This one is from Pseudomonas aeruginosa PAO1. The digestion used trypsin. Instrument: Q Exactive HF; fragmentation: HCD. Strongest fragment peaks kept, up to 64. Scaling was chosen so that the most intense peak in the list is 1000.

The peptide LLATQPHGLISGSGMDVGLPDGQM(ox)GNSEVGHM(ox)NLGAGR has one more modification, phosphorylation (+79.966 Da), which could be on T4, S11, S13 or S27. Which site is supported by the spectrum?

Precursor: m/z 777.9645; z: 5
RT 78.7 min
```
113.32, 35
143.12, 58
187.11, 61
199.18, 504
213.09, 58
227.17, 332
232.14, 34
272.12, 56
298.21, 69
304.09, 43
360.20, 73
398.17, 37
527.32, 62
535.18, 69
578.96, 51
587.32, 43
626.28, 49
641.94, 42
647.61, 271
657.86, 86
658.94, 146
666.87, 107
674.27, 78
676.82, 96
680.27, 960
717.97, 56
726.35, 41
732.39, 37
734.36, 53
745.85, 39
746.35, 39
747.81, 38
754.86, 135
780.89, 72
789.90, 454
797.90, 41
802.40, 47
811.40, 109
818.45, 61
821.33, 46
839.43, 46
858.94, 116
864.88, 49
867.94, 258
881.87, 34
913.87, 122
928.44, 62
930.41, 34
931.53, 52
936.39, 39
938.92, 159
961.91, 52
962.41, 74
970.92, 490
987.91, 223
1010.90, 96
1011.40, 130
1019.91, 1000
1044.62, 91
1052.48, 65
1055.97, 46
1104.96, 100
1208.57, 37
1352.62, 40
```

Putting the modification on S27 matches y19 3+ at 680.27, b16 2+ at 789.90 and y19 2+ at 1019.91; putting it on S13 does not. With the modification on S27 there is a fit to y19 3+ at 680.27, b16 2+ at 789.90 and y19 2+ at 1019.91; with it on S11 there is not. A fit to y19 3+ at 680.27, b16 2+ at 789.90 and y19 2+ at 1019.91 is obtained with S27 and not with T4. So it is S27: LLATQPHGLISGSGMDVGLPDGQM(ox)GNS(ph)EVGHM(ox)NLGAGR.

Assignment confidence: 0.99
Annotated peaks:
y2: 232.14
y4: 360.20
y6: 587.32
y7: 734.36
y9: 928.44
y14 2+: 747.81
y15 2+: 821.33
y17 2+: 913.87
y19 2+: 1019.91
y19 3+: 680.27
y20 3+: 717.97
y21 2+: 1104.96
b2: 227.17
b3: 298.21
b5: 527.32
b8: 818.45
b9: 931.53
b10: 1044.62
b14 2+: 666.87
b15 2+: 732.39
b16 2+: 789.90
b17 2+: 839.43
b18 2+: 867.94
y17-H3PO4 2+: 864.88
y17-CH4SO 2+: 881.87
y19-H3PO4 2+: 970.92
y19-CH4SO 2+: 987.91
y19-H2O 2+: 1010.90
y19-NH3 2+: 1011.40
y21-H3PO4 2+: 1055.97
b14-H2O 2+: 657.86
b16-H2O 2+: 780.89
b18-H2O 2+: 858.94
a2: 199.18
internal PD: 213.09
internal DVG: 272.12
internal GMD: 304.09
internal PDGQ: 398.17